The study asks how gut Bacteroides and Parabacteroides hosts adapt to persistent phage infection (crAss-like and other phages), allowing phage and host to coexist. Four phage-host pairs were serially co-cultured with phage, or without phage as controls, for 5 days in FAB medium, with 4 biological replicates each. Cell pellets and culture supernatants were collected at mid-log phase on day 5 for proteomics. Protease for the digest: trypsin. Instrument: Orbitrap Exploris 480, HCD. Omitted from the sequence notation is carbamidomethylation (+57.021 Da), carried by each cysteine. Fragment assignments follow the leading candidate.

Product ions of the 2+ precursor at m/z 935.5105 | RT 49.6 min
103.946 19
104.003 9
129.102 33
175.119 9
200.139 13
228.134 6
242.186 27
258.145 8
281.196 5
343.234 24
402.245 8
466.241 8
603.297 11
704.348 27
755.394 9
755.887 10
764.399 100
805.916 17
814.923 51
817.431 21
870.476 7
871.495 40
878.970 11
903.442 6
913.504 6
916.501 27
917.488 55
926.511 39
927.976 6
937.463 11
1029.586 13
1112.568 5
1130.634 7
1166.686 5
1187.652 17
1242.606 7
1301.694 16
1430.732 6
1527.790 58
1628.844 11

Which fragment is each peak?
175.119 → y1 +R
466.241 → y3 +YQ
603.297 → y4 +H
704.348 → y5 +T
817.431 → y6 +I
916.501 → y7 +V
1029.586 → y8 +I
1130.634 → y9 +T
1187.652 → y10 +G
1301.694 → y11 +N
1430.732 → y12 +E
1527.790 → y13 +P
764.399 → y13(2+)
1628.844 → y14 +T
814.923 → y14(2+)
878.970 → y15(2+) +K
242.186 → b2 +LK
343.234 → b3 +T
1166.686 → b11
755.394 → y13-18(2+)
755.887 → y13-17(2+)
805.916 → y14-18(2+)
926.511 → precursor-18(2+)

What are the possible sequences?
  LKTPENGTIVITHYQR (confidence 0.99)

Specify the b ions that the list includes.
b2, b3 and b11.

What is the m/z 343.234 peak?
The peak at m/z 343.234 is the ion b3, which here means the first 3 residues (LKT), charge 1+.